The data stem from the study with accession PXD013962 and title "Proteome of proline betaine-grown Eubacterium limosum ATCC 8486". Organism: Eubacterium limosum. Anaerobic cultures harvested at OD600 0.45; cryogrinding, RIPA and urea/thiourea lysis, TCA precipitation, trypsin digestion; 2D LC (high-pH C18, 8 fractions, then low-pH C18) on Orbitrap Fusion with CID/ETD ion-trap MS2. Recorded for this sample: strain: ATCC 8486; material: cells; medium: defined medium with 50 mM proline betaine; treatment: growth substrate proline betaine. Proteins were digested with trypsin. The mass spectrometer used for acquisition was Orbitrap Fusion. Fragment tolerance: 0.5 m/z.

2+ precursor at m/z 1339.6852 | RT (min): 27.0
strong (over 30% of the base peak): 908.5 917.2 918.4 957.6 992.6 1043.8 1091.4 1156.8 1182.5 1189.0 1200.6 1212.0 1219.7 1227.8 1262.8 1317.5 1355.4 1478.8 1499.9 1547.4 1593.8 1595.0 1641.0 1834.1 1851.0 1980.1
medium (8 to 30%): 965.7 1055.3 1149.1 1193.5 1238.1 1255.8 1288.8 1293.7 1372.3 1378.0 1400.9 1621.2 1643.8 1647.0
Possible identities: {"VTDALAKEEKDSEAAQTYANVVAVR": "very likely"}
Calculated mass: 2677.3559 Da | Error: -0.0 ppm | Share of listed intensity explained: 30% | Bond coverage: 8 of 24
Peak annotations:
  957.6 b9+
  992.6 y9+
  1182.5 y22++
  1200.6 b11+
  1262.8 y12+
  1478.8 y14+
  1593.8 y15+
  1851.0 y17+
  1980.1 y18+